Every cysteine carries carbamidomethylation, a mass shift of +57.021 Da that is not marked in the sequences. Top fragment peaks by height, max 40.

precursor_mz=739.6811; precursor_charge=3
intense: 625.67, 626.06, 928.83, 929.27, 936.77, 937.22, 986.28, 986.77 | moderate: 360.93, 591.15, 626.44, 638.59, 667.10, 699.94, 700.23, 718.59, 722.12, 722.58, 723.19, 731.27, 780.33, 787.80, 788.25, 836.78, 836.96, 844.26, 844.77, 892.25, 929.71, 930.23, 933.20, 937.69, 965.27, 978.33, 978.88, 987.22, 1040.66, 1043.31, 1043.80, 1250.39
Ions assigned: y6 = 667.10; y14^2 = 787.80; y15^2 = 844.26; y17^2 = 936.77; y18^2 = 986.77; y19^2 = 1043.31; y13^2 or b13-H2O^2 = 731.27
Leading candidate: MNVGQILETHLGWACAGM[Oxidation]GR
How sure: 65%
Alternative assignments: M[Oxidation]NVGQILETHLGWACAGMGR, 20%
Positional isomers that this scan does not fully resolve.

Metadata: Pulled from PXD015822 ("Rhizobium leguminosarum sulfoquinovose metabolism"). Species: Rhizobium cf. leguminosarum. Recorded for this sample: material: whole cell lysate; treatment: sulfoquinovose. Cleaved with trypsin. MS instrument: LTQ Orbitrap Elite | fragmentation: CID. Fragment masses are of low resolution, good to about 0.5 m/z.